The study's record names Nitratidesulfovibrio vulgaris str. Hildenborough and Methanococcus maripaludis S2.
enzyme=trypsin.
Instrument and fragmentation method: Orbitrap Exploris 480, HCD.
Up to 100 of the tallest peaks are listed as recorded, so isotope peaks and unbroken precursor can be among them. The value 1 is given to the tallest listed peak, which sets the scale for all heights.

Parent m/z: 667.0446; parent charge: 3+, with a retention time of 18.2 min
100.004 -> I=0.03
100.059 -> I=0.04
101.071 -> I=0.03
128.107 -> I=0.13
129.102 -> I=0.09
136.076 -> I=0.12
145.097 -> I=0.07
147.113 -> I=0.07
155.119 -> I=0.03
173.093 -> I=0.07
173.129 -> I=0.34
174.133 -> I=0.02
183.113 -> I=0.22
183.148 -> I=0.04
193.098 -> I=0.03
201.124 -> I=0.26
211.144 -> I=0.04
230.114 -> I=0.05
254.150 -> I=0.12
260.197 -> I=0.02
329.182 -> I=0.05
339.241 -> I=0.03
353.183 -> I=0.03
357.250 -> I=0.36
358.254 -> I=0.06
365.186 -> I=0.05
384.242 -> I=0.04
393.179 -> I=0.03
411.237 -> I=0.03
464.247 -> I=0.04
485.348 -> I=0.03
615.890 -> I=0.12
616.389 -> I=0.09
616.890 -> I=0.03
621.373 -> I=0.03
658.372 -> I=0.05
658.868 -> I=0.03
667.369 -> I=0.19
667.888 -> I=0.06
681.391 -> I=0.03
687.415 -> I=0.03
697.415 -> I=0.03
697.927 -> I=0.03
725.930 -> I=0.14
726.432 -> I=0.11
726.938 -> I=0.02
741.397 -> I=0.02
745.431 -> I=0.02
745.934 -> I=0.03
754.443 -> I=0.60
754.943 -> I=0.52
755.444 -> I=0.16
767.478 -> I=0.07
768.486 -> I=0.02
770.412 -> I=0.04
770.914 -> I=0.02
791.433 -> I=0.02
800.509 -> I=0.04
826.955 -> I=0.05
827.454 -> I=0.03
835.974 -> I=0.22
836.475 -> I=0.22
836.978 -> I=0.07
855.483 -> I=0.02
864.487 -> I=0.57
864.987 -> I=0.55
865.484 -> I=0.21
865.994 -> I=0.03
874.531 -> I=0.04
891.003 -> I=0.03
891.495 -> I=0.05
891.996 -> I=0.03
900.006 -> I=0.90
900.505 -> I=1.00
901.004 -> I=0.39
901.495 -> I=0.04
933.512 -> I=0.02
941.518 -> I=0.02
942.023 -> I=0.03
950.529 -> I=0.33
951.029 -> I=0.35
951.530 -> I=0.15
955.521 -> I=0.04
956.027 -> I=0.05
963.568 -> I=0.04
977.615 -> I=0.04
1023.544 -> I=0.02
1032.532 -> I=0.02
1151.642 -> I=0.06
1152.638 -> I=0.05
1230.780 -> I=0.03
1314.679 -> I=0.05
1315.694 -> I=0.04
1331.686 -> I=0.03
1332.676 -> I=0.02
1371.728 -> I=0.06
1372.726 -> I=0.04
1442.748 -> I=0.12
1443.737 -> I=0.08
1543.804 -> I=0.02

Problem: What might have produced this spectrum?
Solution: VTAGYGGYPRPLPGGAKPIK
Assignment confidence: 0.99

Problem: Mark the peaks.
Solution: y18^2+ isotope 900.505 | y18^2+ 900.006 | y15^2+ 754.443 | y17^2+ 864.487 | y17^2+ isotope 864.987 | y15^2+ isotope 754.943 | y18^2+ 2nd isotope 901.004 | y3 357.250 | y19^2+ isotope 951.029 | a2 173.129 | y19^2+ 950.529 | b2 201.124 | b2-H2O 183.113 | y16^2+ 835.974 | y16^2+ isotope 836.475 | y17^2+ 2nd isotope 865.484 | y15^2+ 2nd isotope 755.444 | y19^2+ 2nd isotope 951.530 | y14^2+ 725.930 | Imm-Y 136.076 | y12^2+ 615.890 | b3-H2O 254.150 | y14^2+ isotope 726.432 | y12^2+ isotope 616.389 | y1-H2O 129.102 | y16^2+ 2nd isotope 836.978 | y8 767.478 | y1 147.113 | TA internal 173.093 | TA-CO internal 145.097 | y3 isotope 358.254 | b4 329.182 | TAG internal 230.114 | y18-NH3^2+ 891.495 | PL-CO internal 183.148 | y8^2+ 384.242 | PL internal 211.144 | y10 977.615 | TAGY internal 393.179 | PGGAK internal 411.237 | y19-NH3^2+ 942.023 | y15-NH3^2+ 745.934 | y13^2+ 697.415 | y3-H2O 339.241 | y18-NH3^2+ isotope 891.996 | y4 485.348 | y12^2+ 2nd isotope 616.890 | y12 1230.780 | y2 260.197 | y8 isotope 768.486 | y14^2+ 2nd isotope 726.938 | a2 isotope 174.133 | y19-H2O^2+ 941.518

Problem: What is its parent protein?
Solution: Large ribosomal subunit protein eL42 (rpl44e, Q6LWK0, Methanococcus maripaludis), residues 43 to 62.